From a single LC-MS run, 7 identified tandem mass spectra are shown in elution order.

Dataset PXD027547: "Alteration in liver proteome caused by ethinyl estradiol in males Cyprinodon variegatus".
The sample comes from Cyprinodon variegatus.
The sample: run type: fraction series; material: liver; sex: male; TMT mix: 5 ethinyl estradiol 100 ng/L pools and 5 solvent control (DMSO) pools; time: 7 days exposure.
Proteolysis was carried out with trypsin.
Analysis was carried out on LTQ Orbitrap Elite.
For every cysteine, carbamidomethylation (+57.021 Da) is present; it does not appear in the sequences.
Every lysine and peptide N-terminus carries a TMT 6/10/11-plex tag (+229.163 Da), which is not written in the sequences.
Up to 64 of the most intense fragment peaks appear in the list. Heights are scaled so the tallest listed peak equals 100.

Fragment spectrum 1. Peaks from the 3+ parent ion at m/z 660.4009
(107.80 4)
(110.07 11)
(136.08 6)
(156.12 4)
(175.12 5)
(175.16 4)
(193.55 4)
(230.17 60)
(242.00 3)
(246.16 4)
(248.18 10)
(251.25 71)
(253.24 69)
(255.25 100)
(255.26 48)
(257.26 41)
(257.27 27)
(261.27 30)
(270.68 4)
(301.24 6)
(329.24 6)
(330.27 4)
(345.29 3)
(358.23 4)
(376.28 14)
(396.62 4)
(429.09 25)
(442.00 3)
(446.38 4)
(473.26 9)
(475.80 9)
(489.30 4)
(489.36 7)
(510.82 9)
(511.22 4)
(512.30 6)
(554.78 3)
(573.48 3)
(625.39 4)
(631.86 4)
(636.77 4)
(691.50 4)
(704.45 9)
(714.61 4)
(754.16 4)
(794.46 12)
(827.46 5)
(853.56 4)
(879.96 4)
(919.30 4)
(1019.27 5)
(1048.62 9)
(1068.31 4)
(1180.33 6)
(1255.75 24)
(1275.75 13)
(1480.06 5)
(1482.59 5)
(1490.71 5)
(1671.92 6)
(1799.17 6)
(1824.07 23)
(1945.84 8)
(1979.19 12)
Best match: QDKFALNSQLK - very likely, 90%
Marked peaks: 230.17 cleaved tag | 358.23 b1 | 376.28 y1 | 473.26 b2 | 489.30 b4++ | 489.36 y2 | 704.45 y4 | 1048.62 b5 | 1275.75 b7 | 1979.19 precursor

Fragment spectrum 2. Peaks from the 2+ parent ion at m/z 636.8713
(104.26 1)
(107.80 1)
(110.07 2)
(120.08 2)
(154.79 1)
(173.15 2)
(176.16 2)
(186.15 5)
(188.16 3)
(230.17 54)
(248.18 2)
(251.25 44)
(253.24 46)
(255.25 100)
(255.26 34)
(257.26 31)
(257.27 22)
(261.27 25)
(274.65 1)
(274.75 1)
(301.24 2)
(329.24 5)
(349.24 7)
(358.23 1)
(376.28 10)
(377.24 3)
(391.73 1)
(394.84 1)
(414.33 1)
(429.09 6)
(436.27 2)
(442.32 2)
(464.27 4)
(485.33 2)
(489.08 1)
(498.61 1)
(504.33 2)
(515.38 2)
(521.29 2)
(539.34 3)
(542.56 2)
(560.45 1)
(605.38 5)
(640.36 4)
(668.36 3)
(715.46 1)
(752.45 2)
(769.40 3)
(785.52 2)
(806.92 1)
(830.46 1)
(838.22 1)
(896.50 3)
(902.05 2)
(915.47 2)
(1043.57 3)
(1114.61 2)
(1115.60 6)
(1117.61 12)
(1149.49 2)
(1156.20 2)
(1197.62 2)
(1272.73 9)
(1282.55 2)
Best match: FSGFTQK - very likely, 90%
Marked peaks: 120.08 imm F | 230.17 cleaved tag | 349.24 a1 | 376.28 y1 | 377.24 b1 | 436.27 a2 | 464.27 b2 | 504.33 y2 | 521.29 b3 | 605.38 y3 | 640.36 a4 | 668.36 b4 | 752.45 y4 | 769.40 b5 | 896.50 y6 | 1272.73 precursor

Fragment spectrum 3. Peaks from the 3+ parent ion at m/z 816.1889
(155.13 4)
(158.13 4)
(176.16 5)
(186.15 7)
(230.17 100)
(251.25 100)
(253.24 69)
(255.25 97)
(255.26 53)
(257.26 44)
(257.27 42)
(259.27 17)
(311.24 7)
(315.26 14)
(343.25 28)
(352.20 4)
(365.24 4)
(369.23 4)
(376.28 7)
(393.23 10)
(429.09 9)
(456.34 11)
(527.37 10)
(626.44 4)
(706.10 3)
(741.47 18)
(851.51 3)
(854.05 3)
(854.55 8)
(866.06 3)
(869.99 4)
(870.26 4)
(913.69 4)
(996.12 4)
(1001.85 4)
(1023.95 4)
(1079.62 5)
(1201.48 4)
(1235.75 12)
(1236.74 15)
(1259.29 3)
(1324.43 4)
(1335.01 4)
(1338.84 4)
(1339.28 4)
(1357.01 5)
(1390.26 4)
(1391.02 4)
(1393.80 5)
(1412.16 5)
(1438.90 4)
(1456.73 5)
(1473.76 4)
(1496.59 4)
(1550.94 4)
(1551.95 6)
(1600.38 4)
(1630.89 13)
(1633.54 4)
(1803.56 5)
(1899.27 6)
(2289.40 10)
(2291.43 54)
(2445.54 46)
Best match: IIAVDIKPEKFEK - very likely, 90%
Marked peaks: 230.17 cleaved tag | 315.26 a1 | 343.25 b1 | 376.28 y1 | 456.34 b2 | 527.37 b3 | 626.44 b4 | 741.47 b5 | 854.55 b6 | 996.12 y11++ | 1235.75 y6

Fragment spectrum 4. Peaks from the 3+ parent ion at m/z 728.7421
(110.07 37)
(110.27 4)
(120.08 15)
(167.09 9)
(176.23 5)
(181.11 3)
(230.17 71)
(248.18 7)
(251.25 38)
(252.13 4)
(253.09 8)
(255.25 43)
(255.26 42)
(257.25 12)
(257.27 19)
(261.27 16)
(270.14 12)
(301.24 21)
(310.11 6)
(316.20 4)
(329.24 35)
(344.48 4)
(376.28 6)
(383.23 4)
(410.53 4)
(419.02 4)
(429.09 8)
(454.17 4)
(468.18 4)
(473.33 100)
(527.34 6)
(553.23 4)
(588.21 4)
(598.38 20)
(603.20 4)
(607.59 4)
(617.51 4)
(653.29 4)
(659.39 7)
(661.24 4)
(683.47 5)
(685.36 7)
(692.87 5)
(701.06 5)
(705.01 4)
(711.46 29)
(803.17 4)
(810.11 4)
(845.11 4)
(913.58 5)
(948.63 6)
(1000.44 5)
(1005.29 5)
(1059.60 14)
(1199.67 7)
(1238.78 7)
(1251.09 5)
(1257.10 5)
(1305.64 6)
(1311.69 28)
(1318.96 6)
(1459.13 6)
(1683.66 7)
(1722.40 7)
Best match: VPTALFSGGHDTLADPK - near certain, 99%
Marked peaks: 110.07 imm H | 120.08 imm F | 230.17 cleaved tag | 252.13 int PTA-H2O | 270.14 int PTA | 301.24 a1 | 310.11 int GHD | 329.24 b1 | 376.28 y1 | 383.23 int PTAL | 473.33 y2 | 527.34 b3 | 598.38 b4 | 659.39 y4 | 683.47 a5 | 711.46 b5 | 1059.60 b9 | 1311.69 b11

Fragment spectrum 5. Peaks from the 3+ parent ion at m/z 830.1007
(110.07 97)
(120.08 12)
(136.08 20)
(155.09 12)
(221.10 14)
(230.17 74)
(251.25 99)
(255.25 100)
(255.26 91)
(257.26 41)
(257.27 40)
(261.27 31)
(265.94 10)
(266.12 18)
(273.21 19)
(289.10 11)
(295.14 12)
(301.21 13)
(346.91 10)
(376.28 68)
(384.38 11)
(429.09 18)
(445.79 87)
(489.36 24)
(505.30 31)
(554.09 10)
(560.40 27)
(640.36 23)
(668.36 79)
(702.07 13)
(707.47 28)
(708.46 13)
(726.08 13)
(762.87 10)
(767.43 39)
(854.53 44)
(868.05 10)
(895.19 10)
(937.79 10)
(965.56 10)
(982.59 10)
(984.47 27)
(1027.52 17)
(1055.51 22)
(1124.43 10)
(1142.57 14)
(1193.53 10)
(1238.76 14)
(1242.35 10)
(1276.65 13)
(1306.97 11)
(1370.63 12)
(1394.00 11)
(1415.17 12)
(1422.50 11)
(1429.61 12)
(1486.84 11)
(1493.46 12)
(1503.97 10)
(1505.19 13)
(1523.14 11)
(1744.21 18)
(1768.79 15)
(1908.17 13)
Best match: AFGYVCGAEGQHQFFAIK - near certain, 99%
Marked peaks: 110.07 imm H | 120.08 imm F | 136.08 imm Y | 230.17 cleaved tag | 273.21 a1 | 289.10 int CGA | 301.21 b1 | 376.28 y1 | 489.36 y2 | 505.30 b3 | 560.40 y3 | 640.36 a4 | 668.36 b4 | 707.47 y4 | 767.43 b5 | 854.53 y5 | 965.56 y6-NH3 | 982.59 y6 | 984.47 b7 | 1027.52 a8 | 1055.51 b8

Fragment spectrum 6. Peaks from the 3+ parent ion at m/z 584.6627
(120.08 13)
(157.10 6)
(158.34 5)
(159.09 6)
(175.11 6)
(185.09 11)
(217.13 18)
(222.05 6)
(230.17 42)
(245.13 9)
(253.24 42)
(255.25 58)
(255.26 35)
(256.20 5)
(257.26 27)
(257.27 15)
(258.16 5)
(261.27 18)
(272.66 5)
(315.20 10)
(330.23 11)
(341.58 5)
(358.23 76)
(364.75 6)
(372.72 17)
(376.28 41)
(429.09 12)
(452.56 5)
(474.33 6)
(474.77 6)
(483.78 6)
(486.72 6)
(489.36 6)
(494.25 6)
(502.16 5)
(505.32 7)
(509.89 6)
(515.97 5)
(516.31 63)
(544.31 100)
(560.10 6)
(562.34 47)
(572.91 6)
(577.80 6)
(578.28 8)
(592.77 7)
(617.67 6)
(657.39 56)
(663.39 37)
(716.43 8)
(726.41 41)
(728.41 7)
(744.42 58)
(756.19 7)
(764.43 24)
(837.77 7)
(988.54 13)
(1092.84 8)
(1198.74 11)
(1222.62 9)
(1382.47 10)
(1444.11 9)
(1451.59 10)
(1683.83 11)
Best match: QWISPFTTGEK - near certain, 99%
Marked peaks: 120.08 imm F | 157.10 int SP-CO | 159.09 imm W | 185.09 int SP | 217.13 int PF-CO | 230.17 cleaved tag | 245.13 int PF | 330.23 a1 | 358.23 b1 | 376.28 y1 | 505.32 y2 | 516.31 a2 | 544.31 b2 | 562.34 y3 | 657.39 b3 | 663.39 y4 | 716.43 a4 | 726.41 b4-H2O | 744.42 b4 | 764.43 y5 | 988.54 b6

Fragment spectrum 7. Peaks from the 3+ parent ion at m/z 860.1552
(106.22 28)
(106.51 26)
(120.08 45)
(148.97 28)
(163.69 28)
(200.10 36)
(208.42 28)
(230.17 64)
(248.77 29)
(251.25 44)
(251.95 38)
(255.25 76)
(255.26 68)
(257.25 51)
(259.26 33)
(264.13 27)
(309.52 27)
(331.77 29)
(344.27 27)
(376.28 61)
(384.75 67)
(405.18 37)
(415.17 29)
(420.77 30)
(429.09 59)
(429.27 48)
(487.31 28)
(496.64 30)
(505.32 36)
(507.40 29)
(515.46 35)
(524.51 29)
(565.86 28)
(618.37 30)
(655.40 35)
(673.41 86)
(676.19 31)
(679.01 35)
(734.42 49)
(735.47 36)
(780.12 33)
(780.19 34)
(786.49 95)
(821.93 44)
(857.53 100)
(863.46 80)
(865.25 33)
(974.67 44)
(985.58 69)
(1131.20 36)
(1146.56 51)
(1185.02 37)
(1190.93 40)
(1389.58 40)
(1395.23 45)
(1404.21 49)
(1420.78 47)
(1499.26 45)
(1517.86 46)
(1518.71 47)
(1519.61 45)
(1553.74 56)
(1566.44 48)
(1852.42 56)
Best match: GISVSLAQAGFSVVAVETQEK - very likely, 90%
Marked peaks: 120.08 imm F | 230.17 cleaved tag | 376.28 y1 | 487.31 b3 | 505.32 y2 | 655.40 b5-H2O | 673.41 b5 | 734.42 y4 | 786.49 b6 | 857.53 b7 | 863.46 y5 | 985.58 b8